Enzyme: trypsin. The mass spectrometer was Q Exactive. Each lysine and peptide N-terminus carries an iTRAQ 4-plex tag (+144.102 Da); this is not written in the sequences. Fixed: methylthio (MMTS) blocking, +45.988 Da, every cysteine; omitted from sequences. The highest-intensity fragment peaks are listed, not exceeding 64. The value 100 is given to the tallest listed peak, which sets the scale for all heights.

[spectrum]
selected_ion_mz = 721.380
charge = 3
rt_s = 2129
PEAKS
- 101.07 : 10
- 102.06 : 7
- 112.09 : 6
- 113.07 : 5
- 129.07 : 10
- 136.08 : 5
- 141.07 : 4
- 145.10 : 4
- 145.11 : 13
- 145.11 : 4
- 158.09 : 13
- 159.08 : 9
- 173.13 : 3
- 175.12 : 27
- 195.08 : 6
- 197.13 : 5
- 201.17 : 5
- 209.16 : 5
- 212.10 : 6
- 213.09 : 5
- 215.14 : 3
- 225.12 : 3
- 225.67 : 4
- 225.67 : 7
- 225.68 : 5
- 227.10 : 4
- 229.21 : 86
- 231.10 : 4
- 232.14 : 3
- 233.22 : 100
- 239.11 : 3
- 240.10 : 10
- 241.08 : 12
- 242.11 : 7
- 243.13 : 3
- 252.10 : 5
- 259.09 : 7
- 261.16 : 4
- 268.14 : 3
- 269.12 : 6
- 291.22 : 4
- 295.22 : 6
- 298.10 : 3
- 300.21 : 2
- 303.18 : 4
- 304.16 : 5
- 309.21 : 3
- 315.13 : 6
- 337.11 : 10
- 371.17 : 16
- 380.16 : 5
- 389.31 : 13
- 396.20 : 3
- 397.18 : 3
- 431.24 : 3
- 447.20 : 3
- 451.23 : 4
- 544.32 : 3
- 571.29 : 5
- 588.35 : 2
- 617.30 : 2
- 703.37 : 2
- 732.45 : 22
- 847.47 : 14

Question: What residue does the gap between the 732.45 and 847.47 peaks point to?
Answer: For a gap of 115.02, the match is aspartate (D), with residue mass 115.03.

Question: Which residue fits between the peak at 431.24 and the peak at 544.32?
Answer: Gap of 113.08 observed, consistent with residue mass 113.08 for leucine or isoleucine (L/I).

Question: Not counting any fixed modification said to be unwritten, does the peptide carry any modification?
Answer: The answer is no.

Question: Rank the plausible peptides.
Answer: KLSDDNTIGQEEIQQR
Confidence: firm

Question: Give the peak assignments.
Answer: 175.12 [y1 +R], 303.18 [y2 +Q], 431.24 [y3 +Q], 544.32 [y4 +I], 209.16 [b1++ +K], 309.21 [b3++ +LS], 732.45 [b4 +D], 847.47 [b5 +D], 158.09 [y1-NH3], 300.21 [b3-H2O++], 389.31 [a1], 101.07 [Imm-Q], 102.06 [Imm-E], 112.09 [Imm-R-NH3], 145.11 [intact tag]